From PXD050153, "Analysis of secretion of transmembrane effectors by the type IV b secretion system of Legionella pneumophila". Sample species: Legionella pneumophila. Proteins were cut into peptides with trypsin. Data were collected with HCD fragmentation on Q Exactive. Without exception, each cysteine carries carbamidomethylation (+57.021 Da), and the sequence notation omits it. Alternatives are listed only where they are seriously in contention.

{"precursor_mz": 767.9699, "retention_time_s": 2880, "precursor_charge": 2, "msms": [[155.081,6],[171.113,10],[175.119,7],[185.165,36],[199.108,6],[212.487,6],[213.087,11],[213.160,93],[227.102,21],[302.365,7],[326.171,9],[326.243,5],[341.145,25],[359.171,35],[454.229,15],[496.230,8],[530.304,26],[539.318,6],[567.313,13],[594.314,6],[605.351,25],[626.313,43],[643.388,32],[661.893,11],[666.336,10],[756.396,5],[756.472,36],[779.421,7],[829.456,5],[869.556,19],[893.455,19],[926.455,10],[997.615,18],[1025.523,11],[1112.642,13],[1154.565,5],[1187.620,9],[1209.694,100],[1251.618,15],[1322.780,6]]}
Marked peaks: y1 +R = 175.119 | y4 +NQL = 530.304 | y5 +I = 643.388 | y6 +L = 756.472 | y7 +L = 869.556 | y8 +Q = 997.615 | y9 +D = 1112.642 | y10 +P = 1209.694 | y10^2 = 605.351 | y11 +I = 1322.780 | y11^2 = 661.893 | b2 +LV = 213.160 | b3 +I = 326.243 | a2 = 185.165 | int(PD) = 213.087 | int(IPD) = 326.171 | int(PDQ) = 341.145 | int(IPDQ) = 454.229 | int(PDQLL) = 567.313
Best hit: LVIPDQLLINQLR
Probability correct: 0.99
Also possible: -
Calculated monoisotopic mass: 1533.9243 Da
Precursor error: +0.6 ppm
Backbone bonds with an ion: 9 of 12
Protein: Adenosine monophosphate-protein hydrolase SidD (sidD, Q5ZSQ2)
Species: Legionella pneumophila
Observed mass: 1533.925 Da
Residues whose order the peaks leave open: L1-V2, N10-L12